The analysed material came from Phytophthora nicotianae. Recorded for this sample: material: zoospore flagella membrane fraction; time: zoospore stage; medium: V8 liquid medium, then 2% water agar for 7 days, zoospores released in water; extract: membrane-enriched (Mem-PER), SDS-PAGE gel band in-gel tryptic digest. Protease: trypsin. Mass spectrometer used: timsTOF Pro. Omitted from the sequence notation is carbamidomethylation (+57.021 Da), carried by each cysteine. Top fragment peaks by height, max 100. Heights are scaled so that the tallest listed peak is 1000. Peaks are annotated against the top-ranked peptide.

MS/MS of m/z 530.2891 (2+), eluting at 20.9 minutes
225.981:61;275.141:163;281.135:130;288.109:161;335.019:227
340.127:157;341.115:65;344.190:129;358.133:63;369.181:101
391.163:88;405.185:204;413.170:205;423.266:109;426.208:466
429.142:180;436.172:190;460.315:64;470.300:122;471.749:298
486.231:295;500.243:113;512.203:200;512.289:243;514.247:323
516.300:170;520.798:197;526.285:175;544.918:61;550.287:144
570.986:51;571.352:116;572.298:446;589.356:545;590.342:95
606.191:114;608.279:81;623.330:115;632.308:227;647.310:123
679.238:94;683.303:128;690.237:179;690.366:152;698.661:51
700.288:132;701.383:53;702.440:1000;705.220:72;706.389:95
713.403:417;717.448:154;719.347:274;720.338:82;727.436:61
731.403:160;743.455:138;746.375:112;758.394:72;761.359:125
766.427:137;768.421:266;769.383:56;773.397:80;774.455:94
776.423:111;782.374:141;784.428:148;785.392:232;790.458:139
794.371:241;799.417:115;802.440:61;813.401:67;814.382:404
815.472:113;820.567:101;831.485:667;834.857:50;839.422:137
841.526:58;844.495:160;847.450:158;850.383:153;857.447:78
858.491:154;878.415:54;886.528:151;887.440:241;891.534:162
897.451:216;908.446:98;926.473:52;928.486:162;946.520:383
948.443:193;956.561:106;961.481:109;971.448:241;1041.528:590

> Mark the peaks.
460.315 -> y4; 589.356 -> y5; 702.440 -> y6; 831.485 -> y7; 358.133 -> b4; 814.382 -> b8; 571.352 -> y5-H2O; 928.486 -> y8-NH3; 340.127 -> b4-H2O; 341.115 -> b4-NH3; 683.303 -> b7-H2O

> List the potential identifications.
  GGNEIETLVK (98%)

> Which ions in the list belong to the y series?
y4, y5, y6 and y7.

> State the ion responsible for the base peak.
The ion at m/z 702.440 is y6, corresponding to the last 6 residues (IETLVK), charge 1+.

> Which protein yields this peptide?
RGS domain-containing protein (L917_15525, W2KJF5), residues 5 to 14 (not unique: other genes encoding it, 2).